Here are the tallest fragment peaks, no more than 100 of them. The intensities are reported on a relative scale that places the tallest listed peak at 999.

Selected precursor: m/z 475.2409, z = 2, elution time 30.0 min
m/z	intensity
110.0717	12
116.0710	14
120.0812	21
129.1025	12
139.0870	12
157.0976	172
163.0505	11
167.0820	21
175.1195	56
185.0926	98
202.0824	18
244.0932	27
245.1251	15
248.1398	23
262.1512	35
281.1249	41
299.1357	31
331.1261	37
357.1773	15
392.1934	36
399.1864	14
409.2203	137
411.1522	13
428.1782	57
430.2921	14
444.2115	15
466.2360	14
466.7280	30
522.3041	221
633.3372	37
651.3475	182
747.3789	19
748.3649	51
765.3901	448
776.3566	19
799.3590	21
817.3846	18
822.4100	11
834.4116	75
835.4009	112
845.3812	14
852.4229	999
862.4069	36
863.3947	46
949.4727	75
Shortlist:
1. PSNEIFSR	0.99
Mass error: +0.8 ppm
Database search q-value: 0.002
Organism: Apis mellifera
Precursor neutral mass: 948.467 Da
Peptide ends: one end was not made by the enzyme
Peaks accounted for: immonium F (120.0812), a2 (157.0976), b2-H2O (167.0820), y1 (175.1195), b2 (185.0926), internal SN (202.0824), internal NE (244.0932), y2-NH3 (245.1251), y2 (262.1512), b3-H2O (281.1249), b3 (299.1357), internal SNE (331.1261), internal NEI (357.1773), y3-NH3 (392.1934), y3 (409.2203), b4-NH3 (411.1522), b4 (428.1782), internal SNEI (444.2115), parent-H2O++ (466.2360), parent-NH3++ (466.7280), y4 (522.3041), y5-H2O (633.3372), y5 (651.3475), y6-H2O (747.3789), y6-NH3 (748.3649), y6 (765.3901), y7-H2O (834.4116), y7-NH3 (835.4009), y7 (852.4229), parent (949.4727)

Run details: Taxonomy: Apis mellifera. Sample details: material: crude venom. The proteins had been digested by trypsin. The instrument in this experiment was Q Exactive HF-X.